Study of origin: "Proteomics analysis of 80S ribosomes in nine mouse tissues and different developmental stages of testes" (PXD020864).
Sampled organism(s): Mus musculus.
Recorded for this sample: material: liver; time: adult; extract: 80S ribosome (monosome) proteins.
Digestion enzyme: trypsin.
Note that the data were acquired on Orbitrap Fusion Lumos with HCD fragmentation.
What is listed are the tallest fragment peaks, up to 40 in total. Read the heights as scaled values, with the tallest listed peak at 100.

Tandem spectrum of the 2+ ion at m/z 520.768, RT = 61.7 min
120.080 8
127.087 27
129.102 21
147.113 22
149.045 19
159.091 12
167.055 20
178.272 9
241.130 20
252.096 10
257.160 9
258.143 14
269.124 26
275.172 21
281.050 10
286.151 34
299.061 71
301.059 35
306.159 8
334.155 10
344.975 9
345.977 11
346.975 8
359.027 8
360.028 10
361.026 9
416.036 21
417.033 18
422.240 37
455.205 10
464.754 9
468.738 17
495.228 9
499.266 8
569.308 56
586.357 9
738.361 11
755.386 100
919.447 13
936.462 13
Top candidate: NK(+43.01)WFFQK
Confidence in the match: moderate, 65%
Alternatives: (+43.01)-NKWFFQK (very weak, 25%)
From protein: Large ribosomal subunit protein eL27 (Rpl27, P61358)
Residues: 127-133
Explained peaks (top candidate):
| m/z | ion |
|---|---|
| 120.080 | Imm-F |
| 129.102 | y1-H2O |
| 147.113 | y1 |
| 159.091 | Imm-W |
| 257.160 | y2-H2O |
| 258.143 | y2-NH3 |
| 269.124 | b2-NH3 |
| 275.172 | y2 |
| 286.151 | b2 |
| 306.159 | internal WF-CO |
| 334.155 | internal WF |
| 422.240 | y3 |
| 455.205 | b3-NH3 |
| 569.308 | y4 |
| 738.361 | y5-NH3 |
| 755.386 | y5 |